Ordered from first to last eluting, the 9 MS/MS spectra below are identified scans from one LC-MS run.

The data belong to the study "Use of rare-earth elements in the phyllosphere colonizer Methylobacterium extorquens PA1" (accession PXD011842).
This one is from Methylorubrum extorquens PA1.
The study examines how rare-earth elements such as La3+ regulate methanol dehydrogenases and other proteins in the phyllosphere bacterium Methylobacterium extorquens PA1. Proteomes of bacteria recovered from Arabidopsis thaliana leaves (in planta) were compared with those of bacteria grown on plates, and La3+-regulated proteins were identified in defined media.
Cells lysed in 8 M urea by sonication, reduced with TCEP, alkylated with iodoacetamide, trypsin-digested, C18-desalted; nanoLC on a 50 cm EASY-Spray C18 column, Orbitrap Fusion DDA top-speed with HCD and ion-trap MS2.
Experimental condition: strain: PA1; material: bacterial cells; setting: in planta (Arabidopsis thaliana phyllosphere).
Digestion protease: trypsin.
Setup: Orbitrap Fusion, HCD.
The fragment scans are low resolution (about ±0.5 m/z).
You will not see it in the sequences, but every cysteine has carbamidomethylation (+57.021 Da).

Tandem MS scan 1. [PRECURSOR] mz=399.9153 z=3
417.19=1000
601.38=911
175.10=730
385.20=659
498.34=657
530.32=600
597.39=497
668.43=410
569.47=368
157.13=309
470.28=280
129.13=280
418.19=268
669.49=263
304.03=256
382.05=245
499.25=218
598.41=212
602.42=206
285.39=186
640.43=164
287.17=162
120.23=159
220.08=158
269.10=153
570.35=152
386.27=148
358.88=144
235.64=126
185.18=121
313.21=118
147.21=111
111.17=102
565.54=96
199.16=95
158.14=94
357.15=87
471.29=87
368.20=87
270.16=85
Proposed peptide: IRDLVALLER
Confidence: confident
Observed mass: 1196.724 Da
Peak labels: 417.19 -> y3, 601.38 -> y5, 175.10 -> y1, 385.20 -> b3, 498.34 -> b4, 530.32 -> y4, 597.39 -> b5, 668.43 -> b6, 157.13 -> y1-H2O, 470.28 -> a4, 418.19 -> y3 iso1, 304.03 -> y2, 499.25 -> b4 iso1, 598.41 -> b5 iso1, 602.42 -> y5 iso1, 287.17 -> y2-NH3, 386.27 -> b3 iso1, 357.15 -> a3, 368.20 -> b3-NH3

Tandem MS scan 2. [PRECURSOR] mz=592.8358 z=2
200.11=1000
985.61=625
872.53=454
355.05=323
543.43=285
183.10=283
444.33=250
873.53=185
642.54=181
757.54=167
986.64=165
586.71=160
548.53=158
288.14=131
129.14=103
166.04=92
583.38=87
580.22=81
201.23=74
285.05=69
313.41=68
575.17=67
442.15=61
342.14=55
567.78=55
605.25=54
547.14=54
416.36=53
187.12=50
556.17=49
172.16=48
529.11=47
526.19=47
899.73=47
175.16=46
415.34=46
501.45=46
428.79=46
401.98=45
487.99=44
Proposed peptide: AQIDDVVGVLR
Confidence: confident
Observed mass: 1183.657 Da
Peak labels: 200.11 -> b2, 985.61 -> y9, 872.53 -> y8, 543.43 -> y5, 183.10 -> b2-NH3, 444.33 -> y4, 873.53 -> y8 iso1, 642.54 -> y6, 757.54 -> y7, 986.64 -> y9 iso1, 548.53 -> y10-H2O++, 288.14 -> y2, 285.05 -> a3, 172.16 -> a2, 526.19 -> b5-NH3, 175.16 -> y1

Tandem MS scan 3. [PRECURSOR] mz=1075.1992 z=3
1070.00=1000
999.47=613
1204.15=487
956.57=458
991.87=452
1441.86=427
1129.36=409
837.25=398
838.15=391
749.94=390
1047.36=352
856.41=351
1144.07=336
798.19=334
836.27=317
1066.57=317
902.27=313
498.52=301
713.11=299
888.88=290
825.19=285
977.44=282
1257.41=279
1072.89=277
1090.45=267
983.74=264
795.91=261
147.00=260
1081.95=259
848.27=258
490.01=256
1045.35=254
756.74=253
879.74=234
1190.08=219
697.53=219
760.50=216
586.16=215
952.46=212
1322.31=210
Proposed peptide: GGDELNRPRPGLNYGWPVVTYGIEYSGEK
Confidence: probable
Observed mass: 3222.576 Da
Peak labels: 1441.86 -> y13, 1066.57 -> y19++, 498.52 -> b9++, 825.19 -> y7, 977.44 -> b9-H2O, 1090.45 -> b20++, 983.74 -> b27+++, 795.91 -> y21+++, 147.00 -> y1, 1045.35 -> y9, 586.16 -> b6

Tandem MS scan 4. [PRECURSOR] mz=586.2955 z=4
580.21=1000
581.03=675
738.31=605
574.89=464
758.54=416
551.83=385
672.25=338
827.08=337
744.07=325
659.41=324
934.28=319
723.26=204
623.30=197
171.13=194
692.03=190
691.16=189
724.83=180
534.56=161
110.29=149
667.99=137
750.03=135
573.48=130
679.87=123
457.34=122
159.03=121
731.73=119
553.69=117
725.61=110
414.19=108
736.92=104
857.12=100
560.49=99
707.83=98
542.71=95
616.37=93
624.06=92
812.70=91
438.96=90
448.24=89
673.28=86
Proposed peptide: LGTGFDVHAFTEGDHVWLGGVK
Confidence: confident
Observed mass: 2341.153 Da
Peak labels: 758.54 -> y7 or y14++, 551.83 -> y15+++, 672.25 -> y18+++, 827.08 -> y15++, 744.07 -> y21+++, 659.41 -> y6, 934.28 -> y17++, 723.26 -> y13++, 623.30 -> y17+++, 171.13 -> b2, 691.16 -> y19+++, 534.56 -> y10++, 110.29 -> imm(H), 159.03 -> imm(W), 414.19 -> b8++, 448.24 -> y8++ or a5

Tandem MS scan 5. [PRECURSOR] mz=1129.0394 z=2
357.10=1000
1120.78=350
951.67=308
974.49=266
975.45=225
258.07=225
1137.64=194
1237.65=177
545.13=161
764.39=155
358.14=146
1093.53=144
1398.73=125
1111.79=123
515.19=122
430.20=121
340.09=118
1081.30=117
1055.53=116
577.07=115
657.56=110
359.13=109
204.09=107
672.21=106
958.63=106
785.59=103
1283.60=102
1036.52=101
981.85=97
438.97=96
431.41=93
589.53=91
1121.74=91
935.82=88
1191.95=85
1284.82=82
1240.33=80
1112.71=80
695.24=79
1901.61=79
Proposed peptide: CPVPEGAFYVYPSCAELIGK
Confidence: probable
Observed mass: 2256.064 Da
Peak labels: 357.10 -> b3, 974.49 -> y9, 258.07 -> b2, 1137.64 -> y10, 358.14 -> b3 iso1, 430.20 -> y4, 340.09 -> b3-NH3, 204.09 -> y2, 1283.60 -> b11

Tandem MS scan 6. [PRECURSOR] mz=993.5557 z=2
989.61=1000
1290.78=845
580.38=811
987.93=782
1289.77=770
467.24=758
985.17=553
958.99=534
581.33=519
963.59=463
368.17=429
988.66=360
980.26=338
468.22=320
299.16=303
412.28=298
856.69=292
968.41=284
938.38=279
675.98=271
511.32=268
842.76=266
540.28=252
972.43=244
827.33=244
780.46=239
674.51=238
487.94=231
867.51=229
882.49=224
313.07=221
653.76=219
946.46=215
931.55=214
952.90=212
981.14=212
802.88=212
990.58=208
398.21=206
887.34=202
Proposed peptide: GAAVLVSVPGFTGDIVSVAAR
Confidence: probable
Observed mass: 1985.097 Da
Peak labels: 580.38 -> b7-H2O, 1289.77 -> y13, 988.66 -> y10, 299.16 -> b4, 412.28 -> b5, 511.32 -> b6, 398.21 -> y4-H2O

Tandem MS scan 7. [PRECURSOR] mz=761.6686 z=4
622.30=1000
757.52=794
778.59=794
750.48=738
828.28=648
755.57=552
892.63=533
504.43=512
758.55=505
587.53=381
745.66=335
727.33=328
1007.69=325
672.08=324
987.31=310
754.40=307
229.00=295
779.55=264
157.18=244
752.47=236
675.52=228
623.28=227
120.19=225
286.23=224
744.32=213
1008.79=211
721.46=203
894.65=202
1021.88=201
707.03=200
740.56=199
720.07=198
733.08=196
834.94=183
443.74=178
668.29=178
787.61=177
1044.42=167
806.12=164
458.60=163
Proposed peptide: VADALLGLGFGFVEVGGVVPQPQPGNPRPR
Confidence: probable
Observed mass: 3042.645 Da
Peak labels: 757.52 -> prec-H2O++++, 778.59 -> y15++, 828.28 -> y16++, 892.63 -> y17++, 672.08 -> y12++, 157.18 -> y1-H2O, 120.19 -> imm(F), 286.23 -> b3, 721.46 -> y13++, 1044.42 -> y20++

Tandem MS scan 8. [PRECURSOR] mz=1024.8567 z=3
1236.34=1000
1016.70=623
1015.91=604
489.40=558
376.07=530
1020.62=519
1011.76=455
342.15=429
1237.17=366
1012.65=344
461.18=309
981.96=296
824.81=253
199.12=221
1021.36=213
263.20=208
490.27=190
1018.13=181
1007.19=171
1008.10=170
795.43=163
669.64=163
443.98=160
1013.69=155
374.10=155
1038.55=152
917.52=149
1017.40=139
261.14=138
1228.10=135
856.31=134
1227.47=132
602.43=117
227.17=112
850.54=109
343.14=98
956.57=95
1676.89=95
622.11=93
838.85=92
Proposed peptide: LLDFLPANNIEGVPEIESFDDVNRLDK
Confidence: probable
Observed mass: 3071.548 Da
Peak labels: 1236.34 -> y22++, 489.40 -> b4, 342.15 -> b3, 461.18 -> a4, 981.96 -> y17++, 824.81 -> y22+++, 199.12 -> a2, 490.27 -> b4 iso1, 669.64 -> y11++, 602.43 -> b5, 227.17 -> b2, 956.57 -> y8-H2O, 1676.89 -> y14, 838.85 -> y14++

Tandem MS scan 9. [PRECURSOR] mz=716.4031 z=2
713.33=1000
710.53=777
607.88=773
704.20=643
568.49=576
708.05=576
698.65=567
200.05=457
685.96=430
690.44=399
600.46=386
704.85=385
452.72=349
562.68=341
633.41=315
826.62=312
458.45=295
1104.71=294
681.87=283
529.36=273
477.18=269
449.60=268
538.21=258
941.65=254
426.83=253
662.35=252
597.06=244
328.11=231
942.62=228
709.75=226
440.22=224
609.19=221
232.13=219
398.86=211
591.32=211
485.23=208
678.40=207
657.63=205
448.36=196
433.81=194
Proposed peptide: AQQYDLLAALLGR
Confidence: confident
Observed mass: 1430.792 Da
Peak labels: 200.05 -> b2, 600.46 -> y6, 826.62 -> y8, 458.45 -> y4, 1104.71 -> y10, 529.36 -> y5, 941.65 -> y9, 328.11 -> b3, 232.13 -> y2